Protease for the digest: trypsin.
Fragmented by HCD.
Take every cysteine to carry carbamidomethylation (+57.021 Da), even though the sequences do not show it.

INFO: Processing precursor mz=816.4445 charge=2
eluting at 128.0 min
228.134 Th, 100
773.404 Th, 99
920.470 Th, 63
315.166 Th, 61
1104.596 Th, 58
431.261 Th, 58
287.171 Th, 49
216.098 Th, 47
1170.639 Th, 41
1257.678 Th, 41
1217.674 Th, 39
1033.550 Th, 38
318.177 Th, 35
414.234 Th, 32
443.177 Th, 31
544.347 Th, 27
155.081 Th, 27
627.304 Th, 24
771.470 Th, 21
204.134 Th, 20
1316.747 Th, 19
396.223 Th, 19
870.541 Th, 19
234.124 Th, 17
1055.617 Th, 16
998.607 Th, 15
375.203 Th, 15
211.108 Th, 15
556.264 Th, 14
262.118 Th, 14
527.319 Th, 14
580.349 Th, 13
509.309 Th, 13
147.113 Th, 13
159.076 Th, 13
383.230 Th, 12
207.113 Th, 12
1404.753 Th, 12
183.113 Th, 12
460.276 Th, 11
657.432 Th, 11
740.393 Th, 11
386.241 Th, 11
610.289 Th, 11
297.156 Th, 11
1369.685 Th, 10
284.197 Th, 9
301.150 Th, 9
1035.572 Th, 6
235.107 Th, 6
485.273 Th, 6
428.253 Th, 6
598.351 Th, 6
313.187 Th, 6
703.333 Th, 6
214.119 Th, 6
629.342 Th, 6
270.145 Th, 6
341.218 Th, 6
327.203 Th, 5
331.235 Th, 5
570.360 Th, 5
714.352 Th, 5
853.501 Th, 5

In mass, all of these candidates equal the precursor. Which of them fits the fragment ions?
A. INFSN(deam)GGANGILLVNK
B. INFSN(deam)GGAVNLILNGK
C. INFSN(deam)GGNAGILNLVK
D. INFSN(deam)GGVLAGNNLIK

Choice B (INFSN(deam)GGAVNLILNGK). Match counts for b and y ions: 10 for A, 16 for B, 9 for C and 9 for D.

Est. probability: 99%
Marked peaks: [(147.113, "y(1)"), (204.134, "y(2)"), (318.177, "y(3)"), (431.261, "y(4)"), (544.347, "y(5)"), (657.432, "y(6)"), (771.470, "y(7)"), (870.541, "y(8)"), (998.607, "y(10)"), (1055.617, "y(11)"), (1170.639, "y(12)"), (1257.678, "y(13)"), (629.342, "y(13)++"), (1404.753, "y(14)"), (228.134, "b(2)"), (375.203, "b(3)"), (301.150, "y(3)-NH3"), (414.234, "y(4)-NH3"), (527.319, "y(5)-NH3"), (211.108, "b(2)-NH3"), (327.203, "internal VNL"), (341.218, "internal NLI")]